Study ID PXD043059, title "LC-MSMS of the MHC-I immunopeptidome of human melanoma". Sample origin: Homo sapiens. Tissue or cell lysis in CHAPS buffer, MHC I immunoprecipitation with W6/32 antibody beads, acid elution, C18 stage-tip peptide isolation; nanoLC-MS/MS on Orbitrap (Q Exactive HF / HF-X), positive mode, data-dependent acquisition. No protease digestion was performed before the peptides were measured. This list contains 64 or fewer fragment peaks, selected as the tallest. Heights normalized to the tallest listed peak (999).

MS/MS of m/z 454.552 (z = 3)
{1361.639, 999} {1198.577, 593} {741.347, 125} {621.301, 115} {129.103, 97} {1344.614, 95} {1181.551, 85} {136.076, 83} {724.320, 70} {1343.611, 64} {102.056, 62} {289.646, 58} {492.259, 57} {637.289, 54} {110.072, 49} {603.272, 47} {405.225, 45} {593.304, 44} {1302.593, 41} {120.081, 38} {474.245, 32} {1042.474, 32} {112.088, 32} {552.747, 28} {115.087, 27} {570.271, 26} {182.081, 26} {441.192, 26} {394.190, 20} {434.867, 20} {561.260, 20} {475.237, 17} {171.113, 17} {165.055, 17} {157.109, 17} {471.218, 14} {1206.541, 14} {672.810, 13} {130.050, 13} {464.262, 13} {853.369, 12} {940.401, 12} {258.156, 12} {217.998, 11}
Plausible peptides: {"RTFSESGRCRY": "99%"}
Modified residues: none
Molecular formula: C56H88N20O18S
Species: Homo sapiens
Stretches of unproven order: S6-R8, C9-R10
Annotation: Imm-E at 102.06, Imm-R-NH3 at 112.09, Imm-F at 120.08, Imm-Y at 136.08, y1 at 182.08, b2 at 258.16, b3 at 405.23, y3 at 441.19, a4 at 464.26, b4-H2O at 474.25, b4 at 492.26, y9++ at 552.75, a5 at 593.30, y10++ at 603.27, b5 at 621.30, y5-NH3 at 637.29, y6-NH3 at 724.32, y6 at 741.35, y7-NH3 at 853.37, y8-NH3 at 940.40, prec at 1361.64